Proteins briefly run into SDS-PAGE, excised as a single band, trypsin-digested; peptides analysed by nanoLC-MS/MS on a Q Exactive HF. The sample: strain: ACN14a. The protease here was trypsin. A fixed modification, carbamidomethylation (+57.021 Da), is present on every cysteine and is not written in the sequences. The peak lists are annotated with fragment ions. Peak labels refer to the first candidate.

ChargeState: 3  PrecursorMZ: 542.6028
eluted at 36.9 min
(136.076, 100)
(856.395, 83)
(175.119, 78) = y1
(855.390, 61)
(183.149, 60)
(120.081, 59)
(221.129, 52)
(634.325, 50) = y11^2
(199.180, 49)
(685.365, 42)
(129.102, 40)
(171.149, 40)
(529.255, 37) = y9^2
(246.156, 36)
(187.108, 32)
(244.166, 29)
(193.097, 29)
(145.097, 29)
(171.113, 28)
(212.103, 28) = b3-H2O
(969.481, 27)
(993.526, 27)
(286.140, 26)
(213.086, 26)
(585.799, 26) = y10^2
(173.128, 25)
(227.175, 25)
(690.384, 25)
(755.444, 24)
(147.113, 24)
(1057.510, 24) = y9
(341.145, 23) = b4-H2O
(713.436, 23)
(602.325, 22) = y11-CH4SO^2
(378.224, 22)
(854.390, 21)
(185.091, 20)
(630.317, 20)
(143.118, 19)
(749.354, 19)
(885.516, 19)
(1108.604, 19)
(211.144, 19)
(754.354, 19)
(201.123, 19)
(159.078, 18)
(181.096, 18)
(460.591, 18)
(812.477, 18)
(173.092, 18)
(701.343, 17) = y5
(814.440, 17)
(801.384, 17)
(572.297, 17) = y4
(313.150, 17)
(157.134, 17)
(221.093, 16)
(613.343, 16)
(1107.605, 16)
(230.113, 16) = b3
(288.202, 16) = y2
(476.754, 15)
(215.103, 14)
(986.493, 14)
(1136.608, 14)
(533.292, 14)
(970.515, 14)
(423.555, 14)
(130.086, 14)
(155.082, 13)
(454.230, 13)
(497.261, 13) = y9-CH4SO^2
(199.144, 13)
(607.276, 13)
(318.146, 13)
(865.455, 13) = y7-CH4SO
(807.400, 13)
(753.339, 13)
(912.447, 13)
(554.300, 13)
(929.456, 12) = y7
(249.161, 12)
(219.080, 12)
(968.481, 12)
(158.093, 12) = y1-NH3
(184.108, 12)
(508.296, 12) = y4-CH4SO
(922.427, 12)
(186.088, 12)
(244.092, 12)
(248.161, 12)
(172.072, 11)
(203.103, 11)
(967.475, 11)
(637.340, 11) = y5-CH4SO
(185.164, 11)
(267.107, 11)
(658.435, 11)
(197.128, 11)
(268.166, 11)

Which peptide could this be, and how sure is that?
AGTEPLGADIEHM(+15.99)IR 0.99

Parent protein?
Aminoglycoside phospho-transferase (FRAAL5493, Q0REI4), residues 258 to 272.

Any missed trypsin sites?
The peptide contains none.